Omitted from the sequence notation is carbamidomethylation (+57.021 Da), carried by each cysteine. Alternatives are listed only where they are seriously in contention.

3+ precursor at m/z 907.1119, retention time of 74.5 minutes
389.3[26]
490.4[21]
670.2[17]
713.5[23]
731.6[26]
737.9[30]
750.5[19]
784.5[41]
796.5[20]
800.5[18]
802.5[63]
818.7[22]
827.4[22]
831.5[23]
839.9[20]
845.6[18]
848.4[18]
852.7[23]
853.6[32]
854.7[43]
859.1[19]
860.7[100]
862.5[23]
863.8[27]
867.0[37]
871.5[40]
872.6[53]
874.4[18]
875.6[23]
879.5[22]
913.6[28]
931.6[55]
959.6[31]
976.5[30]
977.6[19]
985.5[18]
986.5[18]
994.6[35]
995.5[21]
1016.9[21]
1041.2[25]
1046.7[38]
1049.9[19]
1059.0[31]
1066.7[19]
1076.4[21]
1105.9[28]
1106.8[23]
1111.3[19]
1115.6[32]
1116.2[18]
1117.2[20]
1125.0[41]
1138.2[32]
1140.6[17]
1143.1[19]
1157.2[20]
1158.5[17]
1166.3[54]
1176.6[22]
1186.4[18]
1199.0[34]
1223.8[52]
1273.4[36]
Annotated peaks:
389.3,y3
490.4,y4
731.6,y6
802.5,y7
931.6,y8
1158.5,y10
863.8,y15++
985.5,y17++
1049.9,y18++
1199.0,y21++
750.5,b6
994.6,b8
737.9,b12++
959.6,b16++
1059.0,b18++
1115.6,b19++
1166.3,b20++
1223.8,b21++
1273.4,b22++
713.5,y6-H2O
913.6,y8-H2O
1140.6,y10-H2O
1157.2,b20-H2O++
995.5,b8 M+1
Best hit: YCGQLQMIQE[Dehydrated]QISNLEAQITDVR [possible, 60%] / YCGQLQMIQEQIS[Dehydrated]NLEAQITDVR [unlikely, 10%]

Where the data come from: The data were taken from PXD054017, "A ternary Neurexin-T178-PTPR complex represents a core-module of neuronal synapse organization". Organisms in this study: Mus musculus and Rattus norvegicus. Recorded for this sample: material: brain membrane fraction; treatment: control IgG affinity purification; method: Orbitrap Elite, CID top10. Digestion enzyme: trypsin. The data were collected using CID fragmentation. Expect fragment mass errors of up to 0.5 m/z.